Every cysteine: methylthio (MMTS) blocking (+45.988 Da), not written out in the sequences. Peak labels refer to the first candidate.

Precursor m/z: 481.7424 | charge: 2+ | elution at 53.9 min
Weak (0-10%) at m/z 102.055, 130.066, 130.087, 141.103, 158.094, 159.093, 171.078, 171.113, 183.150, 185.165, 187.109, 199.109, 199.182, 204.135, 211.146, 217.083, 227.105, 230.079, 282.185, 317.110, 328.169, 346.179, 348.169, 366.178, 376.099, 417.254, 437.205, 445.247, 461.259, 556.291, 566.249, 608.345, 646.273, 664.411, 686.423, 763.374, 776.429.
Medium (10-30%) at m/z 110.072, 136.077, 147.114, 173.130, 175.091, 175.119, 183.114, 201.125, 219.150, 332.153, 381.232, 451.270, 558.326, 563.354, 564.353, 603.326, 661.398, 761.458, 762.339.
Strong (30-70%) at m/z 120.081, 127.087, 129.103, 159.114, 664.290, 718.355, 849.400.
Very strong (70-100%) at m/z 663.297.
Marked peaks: 175.119 -> y1 | 437.205 -> y3 | 566.249 -> y4 | 663.297 -> y5 | 332.153 -> y5 2+ | 849.400 -> y7 | 201.125 -> b2 | 158.094 -> y1-NH3 | 646.273 -> y5-NH3 | 183.114 -> b2-H2O | 282.185 -> b3-H2O | 173.130 -> a2 | 376.099 -> internal PEC | 102.055 -> immonium E
Assignment: ISVPECLR
Confidence: very high, 99%
Molecular formula: C40H71N11O12S2
Precursor error: -2.3 ppm
Intensity explained: 29%
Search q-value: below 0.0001
From protein: Serine--tRNA ligase, mitochondrial (DIA4, P38705)
Location: 430-437
Species: Saccharomyces cerevisiae
Observed mass: 961.470 Da

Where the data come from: The sample comes from Saccharomyces cerevisiae. Sample conditions: material: mitochondria; method: Orbitrap Exploris 480, DDA positive mode. Peptides were generated by digestion with trypsin.